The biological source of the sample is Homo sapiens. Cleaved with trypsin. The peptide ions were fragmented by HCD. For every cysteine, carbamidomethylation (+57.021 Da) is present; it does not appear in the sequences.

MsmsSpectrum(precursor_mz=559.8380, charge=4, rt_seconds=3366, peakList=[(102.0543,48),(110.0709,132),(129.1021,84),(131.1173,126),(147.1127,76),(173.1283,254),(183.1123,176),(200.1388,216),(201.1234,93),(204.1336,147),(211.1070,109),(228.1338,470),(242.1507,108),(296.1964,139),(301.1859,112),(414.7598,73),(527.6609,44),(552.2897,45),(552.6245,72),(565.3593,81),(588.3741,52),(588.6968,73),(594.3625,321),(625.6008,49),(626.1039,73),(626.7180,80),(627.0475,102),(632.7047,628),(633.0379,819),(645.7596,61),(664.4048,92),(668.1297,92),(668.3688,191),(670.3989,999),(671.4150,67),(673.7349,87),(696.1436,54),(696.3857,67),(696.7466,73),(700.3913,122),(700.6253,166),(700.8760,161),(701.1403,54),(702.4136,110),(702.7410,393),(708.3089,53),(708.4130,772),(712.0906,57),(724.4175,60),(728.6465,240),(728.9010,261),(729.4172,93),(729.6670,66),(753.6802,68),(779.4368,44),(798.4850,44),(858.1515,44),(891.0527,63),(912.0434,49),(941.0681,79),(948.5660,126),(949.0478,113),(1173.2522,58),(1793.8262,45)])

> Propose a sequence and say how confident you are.
LNIDSIIQRLLEVRGSKPGK, probability 0.90

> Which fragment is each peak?
102.0543 imm. E, 129.1021 y1-H2O+, 147.1127 y1+, 173.1283 internal SI-CO, 183.1123 internal SI-H2O, 200.1388 a2+, 201.1234 internal SI, 204.1336 y2+, 211.1070 b2-NH3+, 228.1338 b2+, 242.1507 internal IQ, 301.1859 y3+, 414.7598 y8++, 527.6609 y14+++, 565.3593 y15+++, 594.3625 y16+++, 632.7047 y17+++, 633.0379 y17+++ iso1, 708.4130 y19+++, 891.0527 y16++, 948.5660 y17++

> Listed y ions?
y1, y2, y3, y8, y14, y15, y16, y17 and y19.